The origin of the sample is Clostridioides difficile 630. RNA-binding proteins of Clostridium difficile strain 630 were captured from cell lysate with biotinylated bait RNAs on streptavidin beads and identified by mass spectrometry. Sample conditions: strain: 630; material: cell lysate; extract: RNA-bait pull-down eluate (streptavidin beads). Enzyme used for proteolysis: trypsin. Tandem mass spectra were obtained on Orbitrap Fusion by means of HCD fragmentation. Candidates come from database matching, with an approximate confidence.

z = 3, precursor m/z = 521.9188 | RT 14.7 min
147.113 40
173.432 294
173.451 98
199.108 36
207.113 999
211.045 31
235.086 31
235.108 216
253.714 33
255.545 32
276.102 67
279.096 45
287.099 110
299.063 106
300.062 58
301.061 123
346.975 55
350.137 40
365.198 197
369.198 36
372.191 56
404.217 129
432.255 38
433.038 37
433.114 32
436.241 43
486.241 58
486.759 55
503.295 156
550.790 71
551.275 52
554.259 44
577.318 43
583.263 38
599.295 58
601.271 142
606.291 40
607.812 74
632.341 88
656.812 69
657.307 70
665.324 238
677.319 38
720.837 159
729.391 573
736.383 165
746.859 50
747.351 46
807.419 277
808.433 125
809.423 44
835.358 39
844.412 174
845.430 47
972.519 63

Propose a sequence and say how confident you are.
AYDNGAKDPEAREK
Match confidence: 99%

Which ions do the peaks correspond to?
147.113: y1, 207.113: a2, 235.108: b2, 279.096: int YD, 287.099: int DNG, 350.137: b3, 365.198: y6^2+, 372.191: int GAKD, 432.255: y3, 486.759: y8^2+, 503.295: y4, 550.790: y10^2+, 599.295: y11-NH3^2+, 607.812: y11^2+, 632.341: y5, 656.812: y12-NH3^2+, 665.324: y12^2+, 729.391: y6, 746.859: y13^2+, 835.358: b8, 844.412: y7, 972.519: y8

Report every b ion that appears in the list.
b2, b3 and b8.

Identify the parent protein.
Aldehyde-alcohol dehydrogenase (adhE1, Q184F6), residues 693 to 706.